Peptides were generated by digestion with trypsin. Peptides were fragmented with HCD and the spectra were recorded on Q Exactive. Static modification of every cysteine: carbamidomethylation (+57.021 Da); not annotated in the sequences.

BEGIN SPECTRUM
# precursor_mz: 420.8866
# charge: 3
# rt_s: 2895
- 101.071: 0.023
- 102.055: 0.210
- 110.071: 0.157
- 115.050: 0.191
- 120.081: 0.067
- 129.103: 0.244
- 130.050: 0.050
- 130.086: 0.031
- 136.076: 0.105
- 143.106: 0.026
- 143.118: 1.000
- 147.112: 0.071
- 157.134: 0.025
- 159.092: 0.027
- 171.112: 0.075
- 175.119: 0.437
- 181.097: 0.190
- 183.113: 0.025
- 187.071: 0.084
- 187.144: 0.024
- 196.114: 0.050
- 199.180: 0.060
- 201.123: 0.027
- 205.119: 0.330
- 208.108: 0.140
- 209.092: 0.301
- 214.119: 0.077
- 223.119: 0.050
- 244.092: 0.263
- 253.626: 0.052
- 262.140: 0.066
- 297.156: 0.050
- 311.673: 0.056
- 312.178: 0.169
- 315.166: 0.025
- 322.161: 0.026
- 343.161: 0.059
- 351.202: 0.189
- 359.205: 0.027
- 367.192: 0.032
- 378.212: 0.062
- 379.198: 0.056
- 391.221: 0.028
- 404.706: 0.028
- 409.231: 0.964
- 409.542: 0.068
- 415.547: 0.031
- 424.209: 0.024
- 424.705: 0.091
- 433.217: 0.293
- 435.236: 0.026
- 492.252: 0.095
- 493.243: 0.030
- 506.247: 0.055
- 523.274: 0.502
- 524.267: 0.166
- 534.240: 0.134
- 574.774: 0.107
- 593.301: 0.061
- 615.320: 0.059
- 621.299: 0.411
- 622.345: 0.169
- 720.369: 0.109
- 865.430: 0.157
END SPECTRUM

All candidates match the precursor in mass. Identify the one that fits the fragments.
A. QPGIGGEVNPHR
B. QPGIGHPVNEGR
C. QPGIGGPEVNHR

Selected: A, QPGIGGEVNPHR. Matched b and y ions stand at 11 for A, 5 for B and 5 for C.

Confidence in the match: 99%
Peak labels: 101.071 -> a1, 102.055 -> Imm-E, 110.071 -> Imm-H, 115.050 -> int. GG, 143.118 -> int. GI-CO, 171.112 -> int. GI, 175.119 -> y1, 187.071 -> int. GE, 205.119 -> y3²⁺, 208.108 -> b2-H2O, 209.092 -> b2-NH3, 214.119 -> int. VN, 244.092 -> int. GGE, 253.626 -> y4-NH3²⁺, 262.140 -> y4²⁺, 311.673 -> y5²⁺, 312.178 -> y2, 343.161 -> int. EVN, 367.192 -> y6-H2O²⁺, 378.212 -> b4-H2O, 379.198 -> b4-NH3, 391.221 -> y3-H2O, 404.706 -> y7²⁺, 409.231 -> y3, 424.209 -> y8-H2O²⁺, 424.705 -> y8-NH3²⁺, 433.217 -> y8²⁺, 435.236 -> b5-H2O, 492.252 -> b6-H2O, 493.243 -> b6-NH3, 506.247 -> y4-NH3, 523.274 -> y4, 621.299 -> b7-H2O, 622.345 -> y5, 720.369 -> b8-H2O, 865.430 -> y8